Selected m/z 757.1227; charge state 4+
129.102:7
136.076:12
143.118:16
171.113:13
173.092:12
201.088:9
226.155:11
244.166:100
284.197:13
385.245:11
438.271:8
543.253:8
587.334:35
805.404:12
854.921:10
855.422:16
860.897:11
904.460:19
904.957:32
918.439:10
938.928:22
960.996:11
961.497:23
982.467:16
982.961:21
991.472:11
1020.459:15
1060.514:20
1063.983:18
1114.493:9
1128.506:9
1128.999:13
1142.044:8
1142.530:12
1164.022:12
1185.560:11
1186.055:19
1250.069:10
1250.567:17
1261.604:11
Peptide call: GLITAAESYGVENSYIHAFTDGRDVDPK
Confidence: 0.90
Calculated monoisotopic mass: 3024.4465 Da
Intensity explained: 48%
Backbone bonds with an ion: 9 of 27
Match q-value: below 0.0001
Protein: 2,3-bisphosphoglycerate-independent phosphoglycerate mutase (gpmI, F0RAR1)
Residues: 130-157
Taxon: Cellulophaga lytica
Precursor neutral mass: 3024.462 Da
Fragment ions:
129.102:7 [y1-H2O]
136.076:12 [immonium Y]
143.118:16 [a2]
171.113:13 [b2]
173.092:12 [?]
201.088:9 [?]
226.155:11 [y2-H2O]
244.166:100 [y2]
284.197:13 [b3]
385.245:11 [b4]
438.271:8 [b5-H2O]
543.253:8 [?]
587.334:35 [?]
805.404:12 [?]
854.921:10 [?]
855.422:16 [?]
860.897:11 [?]
904.460:19 [?]
904.957:32 [?]
918.439:10 [?]
938.928:22 [?]
960.996:11 [?]
961.497:23 [?]
982.467:16 [y17²⁺]
982.961:21 [y17²⁺ iso1]
991.472:11 [?]
1020.459:15 [?]
1060.514:20 [y19²⁺]
1063.983:18 [?]
1114.493:9 [?]
1128.506:9 [?]
1128.999:13 [?]
1142.044:8 [y20²⁺]
1142.530:12 [?]
1164.022:12 [?]
1185.560:11 [y21²⁺]
1186.055:19 [y21²⁺ iso1]
1250.069:10 [y22²⁺]
1250.567:17 [y22²⁺ iso1]
1261.604:11 [?]

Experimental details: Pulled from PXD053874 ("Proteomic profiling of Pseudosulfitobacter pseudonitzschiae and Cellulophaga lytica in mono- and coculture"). Species in the dataset: Cellulophaga lytica and Pseudosulfitobacter pseudonitzschiae. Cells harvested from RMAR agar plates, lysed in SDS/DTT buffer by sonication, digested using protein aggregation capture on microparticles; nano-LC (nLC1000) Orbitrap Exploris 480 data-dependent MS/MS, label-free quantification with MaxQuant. Recorded for this sample: material: cells from agar colonies; medium: RMAR agar (1.2% agar). The proteins underwent trypsin digestion. Spectra were acquired by HCD fragmentation; the instrument was Orbitrap Exploris 480.